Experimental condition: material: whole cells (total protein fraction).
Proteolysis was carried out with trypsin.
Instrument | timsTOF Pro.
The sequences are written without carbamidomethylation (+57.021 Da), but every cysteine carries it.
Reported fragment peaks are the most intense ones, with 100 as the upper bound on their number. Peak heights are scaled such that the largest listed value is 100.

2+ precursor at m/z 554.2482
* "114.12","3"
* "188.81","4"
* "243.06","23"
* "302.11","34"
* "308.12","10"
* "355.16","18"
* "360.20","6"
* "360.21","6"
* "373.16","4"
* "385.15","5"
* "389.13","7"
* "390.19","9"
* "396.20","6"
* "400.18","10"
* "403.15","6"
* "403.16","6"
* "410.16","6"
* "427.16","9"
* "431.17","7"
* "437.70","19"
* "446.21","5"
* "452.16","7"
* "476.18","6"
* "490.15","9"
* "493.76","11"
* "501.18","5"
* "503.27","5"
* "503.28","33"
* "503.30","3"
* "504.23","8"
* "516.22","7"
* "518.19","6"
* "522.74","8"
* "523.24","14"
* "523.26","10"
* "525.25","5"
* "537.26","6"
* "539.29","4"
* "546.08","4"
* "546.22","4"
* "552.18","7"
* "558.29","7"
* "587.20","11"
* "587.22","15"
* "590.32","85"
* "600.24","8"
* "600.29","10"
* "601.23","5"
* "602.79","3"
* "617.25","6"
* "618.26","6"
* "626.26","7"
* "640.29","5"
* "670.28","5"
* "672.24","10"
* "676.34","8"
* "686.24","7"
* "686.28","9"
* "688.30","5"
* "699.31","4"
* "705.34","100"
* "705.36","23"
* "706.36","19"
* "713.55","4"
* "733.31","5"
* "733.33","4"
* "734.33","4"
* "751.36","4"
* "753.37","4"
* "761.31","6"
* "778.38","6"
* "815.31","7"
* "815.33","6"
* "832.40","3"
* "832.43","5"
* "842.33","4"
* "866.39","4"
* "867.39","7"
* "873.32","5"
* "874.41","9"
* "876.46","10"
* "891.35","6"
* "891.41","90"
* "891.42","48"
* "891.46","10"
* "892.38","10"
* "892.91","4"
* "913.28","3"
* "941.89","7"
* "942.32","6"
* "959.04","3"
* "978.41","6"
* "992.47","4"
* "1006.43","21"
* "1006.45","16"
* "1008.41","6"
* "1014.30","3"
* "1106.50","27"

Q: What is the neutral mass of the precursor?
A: 1106.482 Da, found by subtracting 1.00728 from the m/z and multiplying the difference by 2.

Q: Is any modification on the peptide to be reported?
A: No, none to report.

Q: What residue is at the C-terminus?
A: Lysine (K).

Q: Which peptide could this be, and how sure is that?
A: TDWDSLDAGK
Probability correct: 98%

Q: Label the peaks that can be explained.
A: b3-H2O = 385.15, b3 = 403.16, y8-NH3++ = 437.70, y8++ = 446.21, y5 = 503.28, b4 = 518.19, b5-H2O = 587.22, y6 = 590.32, y7 = 705.34, b7-H2O = 815.33, y8-NH3 = 874.41, y8 = 891.42, y9 = 1006.45

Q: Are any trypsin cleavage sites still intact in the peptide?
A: None present.